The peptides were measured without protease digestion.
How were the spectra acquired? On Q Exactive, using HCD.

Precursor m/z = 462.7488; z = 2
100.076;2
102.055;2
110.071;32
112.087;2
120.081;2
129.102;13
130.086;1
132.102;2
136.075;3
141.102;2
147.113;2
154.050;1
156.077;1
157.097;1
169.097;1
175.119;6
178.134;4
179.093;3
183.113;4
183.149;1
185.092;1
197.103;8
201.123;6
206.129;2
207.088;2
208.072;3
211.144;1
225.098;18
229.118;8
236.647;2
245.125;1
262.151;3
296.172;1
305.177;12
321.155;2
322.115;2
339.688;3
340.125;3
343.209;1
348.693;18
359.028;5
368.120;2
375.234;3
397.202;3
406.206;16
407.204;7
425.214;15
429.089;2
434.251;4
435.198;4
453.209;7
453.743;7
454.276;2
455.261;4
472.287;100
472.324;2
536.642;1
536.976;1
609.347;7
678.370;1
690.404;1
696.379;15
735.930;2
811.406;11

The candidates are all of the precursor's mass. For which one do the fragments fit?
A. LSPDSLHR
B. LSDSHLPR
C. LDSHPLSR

C (LDSHPLSR). b and y ion matches: 4 for A, 6 for B and 13 for C.

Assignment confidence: almost certain
Ions assigned:
  110.07 Imm-H
  112.09 Imm-R-17
  175.12 y1
  183.15 int. PL-28
  197.10 int. SH-28
  201.12 a2
  207.09 int. SH-18
  211.14 int. PL
  225.10 int. SH
  229.12 b2
  236.65 y4^2+
  245.13 y2-17
  262.15 y2
  296.17 y5-18^2+
  305.18 y5^2+
  322.12 int. DSH-18
  339.69 y6-18^2+
  340.13 int. DSH
  348.69 y6^2+
  375.23 y3
  397.20 y7-18^2+
  406.21 y7^2+
  425.21 a4
  435.20 b4-18
  453.21 b4
  453.74 parent-18^2+
  454.28 y4-18
  455.26 y4-17
  472.29 y4
  609.35 y5
  678.37 y6-18
  696.38 y6
  811.41 y7